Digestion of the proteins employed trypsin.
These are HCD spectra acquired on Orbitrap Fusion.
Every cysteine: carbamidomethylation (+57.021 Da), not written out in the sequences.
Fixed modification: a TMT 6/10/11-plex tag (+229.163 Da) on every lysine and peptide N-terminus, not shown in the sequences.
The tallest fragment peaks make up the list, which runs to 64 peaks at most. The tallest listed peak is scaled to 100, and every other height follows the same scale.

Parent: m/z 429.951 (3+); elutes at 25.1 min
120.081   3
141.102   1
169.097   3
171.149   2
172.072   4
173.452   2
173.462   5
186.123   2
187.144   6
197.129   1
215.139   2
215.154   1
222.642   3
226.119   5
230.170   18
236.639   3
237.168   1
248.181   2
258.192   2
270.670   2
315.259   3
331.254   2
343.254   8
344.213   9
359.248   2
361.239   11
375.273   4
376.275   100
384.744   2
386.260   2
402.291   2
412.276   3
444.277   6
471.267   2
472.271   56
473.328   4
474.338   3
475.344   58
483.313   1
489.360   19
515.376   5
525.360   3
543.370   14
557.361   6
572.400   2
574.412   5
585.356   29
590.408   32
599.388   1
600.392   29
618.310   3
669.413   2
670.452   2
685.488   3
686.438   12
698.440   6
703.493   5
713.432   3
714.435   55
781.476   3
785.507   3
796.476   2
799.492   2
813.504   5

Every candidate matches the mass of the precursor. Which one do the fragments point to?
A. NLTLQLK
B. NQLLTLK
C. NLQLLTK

B - NQLLTLK. Series b and y, matched ions: 4 for A, 9 for B and 6 for C.

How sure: 0.99
Identified fragments: 376.275 (y1), 472.271 (b2), 590.408 (y3), 585.356 (b3), 489.360 (y2), 230.170 (cleaved tag), 344.213 (b1), 444.277 (a2), 557.361 (a3), 187.144 (LT-CO internal), 698.440 (b4), 703.493 (y4), 781.476 (b5-H2O), 359.248 (y1-NH3), 799.492 (b5), 572.400 (y3-H2O), 215.139 (LT internal), 197.129 (LT-H2O internal)